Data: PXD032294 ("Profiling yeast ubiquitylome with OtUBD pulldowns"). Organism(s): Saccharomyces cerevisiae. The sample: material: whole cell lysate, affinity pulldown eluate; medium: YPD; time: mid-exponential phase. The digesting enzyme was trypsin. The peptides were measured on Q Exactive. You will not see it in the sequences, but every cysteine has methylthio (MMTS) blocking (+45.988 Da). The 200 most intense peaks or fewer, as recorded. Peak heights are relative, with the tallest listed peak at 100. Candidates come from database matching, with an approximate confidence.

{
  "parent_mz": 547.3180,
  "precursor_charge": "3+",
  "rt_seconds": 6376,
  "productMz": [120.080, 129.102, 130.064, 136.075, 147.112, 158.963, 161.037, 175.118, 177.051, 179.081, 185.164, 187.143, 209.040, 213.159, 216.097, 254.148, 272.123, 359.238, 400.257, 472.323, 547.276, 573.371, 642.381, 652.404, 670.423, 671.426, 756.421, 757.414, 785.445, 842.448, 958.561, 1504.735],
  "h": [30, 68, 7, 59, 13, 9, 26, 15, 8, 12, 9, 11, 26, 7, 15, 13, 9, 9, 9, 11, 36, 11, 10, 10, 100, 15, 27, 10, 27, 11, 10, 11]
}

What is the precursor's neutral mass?
1638.932 Da = 3 × (m/z − 1.00728).

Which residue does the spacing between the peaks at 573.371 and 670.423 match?
gap=97.052; residue=proline (P); residue mass=97.053

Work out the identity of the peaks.
175.118 (y1+), 359.238 (y3+), 472.323 (y4+), 573.371 (y5+), 670.423 (y6+), 785.445 (y7+), 642.381 (b6+), 756.421 (b7+), 652.404 (y6-H2O+), 671.426 (y6+ iso1)

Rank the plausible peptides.
- KITLADNVDPTIIAR: 99%